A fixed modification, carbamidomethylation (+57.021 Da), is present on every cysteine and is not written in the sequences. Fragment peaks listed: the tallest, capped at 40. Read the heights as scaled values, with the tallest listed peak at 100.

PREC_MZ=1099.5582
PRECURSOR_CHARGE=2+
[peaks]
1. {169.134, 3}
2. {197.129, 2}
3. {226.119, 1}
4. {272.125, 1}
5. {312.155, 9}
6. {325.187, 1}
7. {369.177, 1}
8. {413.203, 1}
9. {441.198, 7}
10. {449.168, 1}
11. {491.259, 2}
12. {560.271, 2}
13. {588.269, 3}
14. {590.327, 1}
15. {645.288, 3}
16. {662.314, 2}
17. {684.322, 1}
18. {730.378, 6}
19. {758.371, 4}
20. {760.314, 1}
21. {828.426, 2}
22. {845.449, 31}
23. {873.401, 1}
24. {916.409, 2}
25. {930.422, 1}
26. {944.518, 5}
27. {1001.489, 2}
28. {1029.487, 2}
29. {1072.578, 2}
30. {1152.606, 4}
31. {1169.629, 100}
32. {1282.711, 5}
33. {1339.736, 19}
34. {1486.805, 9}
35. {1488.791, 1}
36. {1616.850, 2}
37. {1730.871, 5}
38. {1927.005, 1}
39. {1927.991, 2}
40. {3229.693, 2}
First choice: DGVPVDEFGLPQVPSAVQTSR
ID confidence: secure, 99%
PTMs: none | Molecular formula: C96H152N26O33 | Monoisotopic mass: 2197.1015 Da | Precursor mass error: +0.2 ppm | Intensity explained: 90% | Backbone bonds with an ion: 12 of 20 | Organism: Trichoplusia ni | Measured neutral mass: 2197.102 Da
Peak annotations: 169.13: int. VP-28, 197.13: int. VP, 226.12: int. PQ, 272.13: b_3, 312.16: int. PVD, 325.19: int. PQV, 369.18: b_4, 441.20: int. PVDE, 449.17: int. DEFG, 491.26: y_4, 588.27: int. PVDEF, 590.33: y_5, 645.29: int. PVDEFG, 828.43: y_8-17, 845.45: y_8, 916.41: b_9, 944.52: y_9, 1001.49: a_10, 1029.49: b_10, 1072.58: y_10, 1152.61: y_11-17, 1169.63: y_11, 1282.71: y_12, 1339.74: y_13, 1486.81: y_14, 1730.87: y_16, 1927.01: y_18

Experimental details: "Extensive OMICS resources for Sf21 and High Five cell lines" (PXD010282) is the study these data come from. The study's record names Spodoptera frugiperda and Trichoplusia ni. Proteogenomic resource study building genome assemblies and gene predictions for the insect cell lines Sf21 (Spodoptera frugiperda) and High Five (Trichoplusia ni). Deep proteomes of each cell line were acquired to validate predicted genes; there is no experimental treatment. Sample conditions: strain: High Five; material: cells; extract: tryptic peptides, high pH reversed-phase prefractionated; method: MaxQuant Andromeda peak list, HCD FTMS. The enzyme used for digestion was trypsin. These are deconvoluted peaks, so an ion of higher charge, the precursor included, can appear at its 1+ m/z.